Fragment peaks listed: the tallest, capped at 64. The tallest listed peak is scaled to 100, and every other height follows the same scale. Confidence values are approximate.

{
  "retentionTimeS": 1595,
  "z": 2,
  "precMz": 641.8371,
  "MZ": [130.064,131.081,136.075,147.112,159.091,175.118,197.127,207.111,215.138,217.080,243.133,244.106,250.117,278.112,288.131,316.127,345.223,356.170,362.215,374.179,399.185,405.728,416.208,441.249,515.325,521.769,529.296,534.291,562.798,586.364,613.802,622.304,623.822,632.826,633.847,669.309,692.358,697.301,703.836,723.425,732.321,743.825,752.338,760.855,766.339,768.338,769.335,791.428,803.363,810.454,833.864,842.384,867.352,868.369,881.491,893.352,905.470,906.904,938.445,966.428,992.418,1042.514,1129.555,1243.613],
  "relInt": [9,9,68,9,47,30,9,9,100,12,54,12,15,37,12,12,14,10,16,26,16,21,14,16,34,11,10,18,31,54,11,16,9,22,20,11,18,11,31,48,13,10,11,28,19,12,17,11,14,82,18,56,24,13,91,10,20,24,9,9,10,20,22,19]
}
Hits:
  GTGWASHAGIAVR (99%)
Elemental formula: C56H87N19O16
Calculated monoisotopic mass: 1281.6578 Da
Mass error: +1.4 ppm
Intensity explained: 39%
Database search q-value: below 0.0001
Protein match: COP9/Signalosome and eIF3 complex-shared subunit 1 (cif-1, Q94261)
Taxon: Caenorhabditis elegans
Residues whose order the peaks leave open: G1-T2, G9-I10, A11-V12
Peak annotations: 131.081 a2+, 159.091 immonium W, 175.118 y1+, 345.223 y3+, 362.215 y7++, 405.728 y8++, 441.249 y9++, 515.325 y5+, 534.291 y10++, 562.798 y11++, 586.364 y6+, 632.826 p-H2O++, 669.309 a7+, 697.301 b7+, 723.425 y7+, 768.338 b8+, 810.454 y8+, 881.491 y9+, 938.445 b10+

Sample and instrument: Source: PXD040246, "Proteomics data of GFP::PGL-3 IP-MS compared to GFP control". The sample comes from Caenorhabditis elegans. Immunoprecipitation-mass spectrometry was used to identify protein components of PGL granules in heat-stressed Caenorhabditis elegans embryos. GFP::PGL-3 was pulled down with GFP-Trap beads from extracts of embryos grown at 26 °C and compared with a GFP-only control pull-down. Sample conditions: material: embryos; treatment: heat stress (26 °C); extract: GFP-Trap immunoprecipitation. Peptides were produced with trypsin as the protease. Run on Orbitrap Exploris 480, fragmented with HCD.